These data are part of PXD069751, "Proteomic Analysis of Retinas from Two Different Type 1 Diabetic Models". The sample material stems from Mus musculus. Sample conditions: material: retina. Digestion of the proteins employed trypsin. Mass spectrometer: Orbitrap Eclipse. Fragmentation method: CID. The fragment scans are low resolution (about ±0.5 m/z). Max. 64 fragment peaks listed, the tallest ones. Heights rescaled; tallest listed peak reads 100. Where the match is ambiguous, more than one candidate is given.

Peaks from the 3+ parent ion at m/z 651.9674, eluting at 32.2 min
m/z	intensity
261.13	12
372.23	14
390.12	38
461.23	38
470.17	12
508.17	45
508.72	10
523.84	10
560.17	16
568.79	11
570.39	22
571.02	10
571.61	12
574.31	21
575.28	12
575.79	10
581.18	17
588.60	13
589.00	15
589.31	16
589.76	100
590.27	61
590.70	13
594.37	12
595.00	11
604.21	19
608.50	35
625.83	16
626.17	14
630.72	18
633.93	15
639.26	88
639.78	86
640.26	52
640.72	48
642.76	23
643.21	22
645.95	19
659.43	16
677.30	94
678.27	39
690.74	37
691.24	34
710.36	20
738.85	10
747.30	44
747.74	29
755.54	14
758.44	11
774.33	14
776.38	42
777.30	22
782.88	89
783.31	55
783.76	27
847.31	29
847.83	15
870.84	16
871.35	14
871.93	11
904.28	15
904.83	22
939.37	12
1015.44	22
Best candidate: NVDKNDEAEYVCIAENK, very high, 99%
Mods: none; Monoisotopic mass: 1952.8786 Da; Error: +0.9 ppm; Explained intensity: 48%; Backbone bonds with an ion: 10 of 16; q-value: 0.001; Species: Mus musculus
Fragment matches: 261.13 y2, 390.12 y3, 461.23 y4, 470.17 y8^2, 508.17 b9^2, 570.39 y10^2, 574.31 y5, 589.76 b10^2, 639.26 b11^2, 677.30 y6, 678.27 y6+i, 690.74 b12^2, 747.30 b13^2, 776.38 y7, 777.30 y7+i, 782.88 b14^2, 847.31 b15^2, 870.84 y15^2, 904.83 b16^2, 939.37 y8, 1015.44 b9